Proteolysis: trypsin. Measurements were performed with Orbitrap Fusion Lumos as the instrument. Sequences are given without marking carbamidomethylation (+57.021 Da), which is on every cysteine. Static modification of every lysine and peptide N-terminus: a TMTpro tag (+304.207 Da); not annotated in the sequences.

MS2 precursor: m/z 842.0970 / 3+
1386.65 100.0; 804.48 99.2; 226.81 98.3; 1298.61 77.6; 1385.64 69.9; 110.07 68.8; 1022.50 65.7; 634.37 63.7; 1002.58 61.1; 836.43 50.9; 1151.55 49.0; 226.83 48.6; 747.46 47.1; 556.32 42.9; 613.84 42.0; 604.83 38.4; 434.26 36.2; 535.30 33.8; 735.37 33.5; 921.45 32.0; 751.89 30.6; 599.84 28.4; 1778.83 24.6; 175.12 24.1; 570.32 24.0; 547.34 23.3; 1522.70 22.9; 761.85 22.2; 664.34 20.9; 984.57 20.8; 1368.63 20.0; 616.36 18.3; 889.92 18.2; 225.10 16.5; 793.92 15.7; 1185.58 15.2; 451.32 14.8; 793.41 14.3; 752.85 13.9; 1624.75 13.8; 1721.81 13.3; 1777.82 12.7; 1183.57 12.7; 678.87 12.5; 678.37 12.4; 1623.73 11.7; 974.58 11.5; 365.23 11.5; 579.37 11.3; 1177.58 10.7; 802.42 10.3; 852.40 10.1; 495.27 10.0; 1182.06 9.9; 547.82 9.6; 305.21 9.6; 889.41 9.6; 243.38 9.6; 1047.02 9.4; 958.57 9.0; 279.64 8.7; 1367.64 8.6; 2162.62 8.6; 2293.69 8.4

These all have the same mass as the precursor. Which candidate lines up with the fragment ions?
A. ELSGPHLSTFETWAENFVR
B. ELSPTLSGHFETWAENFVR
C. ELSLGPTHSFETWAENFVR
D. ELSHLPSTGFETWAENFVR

C, that is, ELSLGPTHSFETWAENFVR.

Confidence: confident
Matched peaks:
110.07: immonium H
175.12: y(1)
225.10: internal-HS
305.21: intact tag
434.26: b(1)
535.30: y(4)
547.34: b(2)
570.32: b(8)++
604.83: b(9)-H2O++
613.84: b(9)++
616.36: b(3)-H2O
634.37: b(3)
664.34: y(5)
678.37: b(10)-H2O++
678.87: b(10)-H2O++ M+1
735.37: y(6)
747.46: b(4)
751.89: b(11)++
752.85: y(12)-H2O++
761.85: y(12)++
793.41: b(12)-H2O++
793.92: b(12)-H2O++ M+1
802.42: b(12)++
804.48: b(5)
836.43: precursor-NH3+++
889.41: y(15)++
889.92: y(15)++ M+1
921.45: y(7)
974.58: a(7)
984.57: b(7)-H2O
1002.58: b(7)
1022.50: y(8)
1151.55: y(9)
1298.61: y(10)
1367.64: y(11)-H2O
1385.64: y(11)
1386.65: y(11) M+1
1522.70: y(12)
1623.73: y(13)
1777.82: y(15)
1778.83: y(15) M+1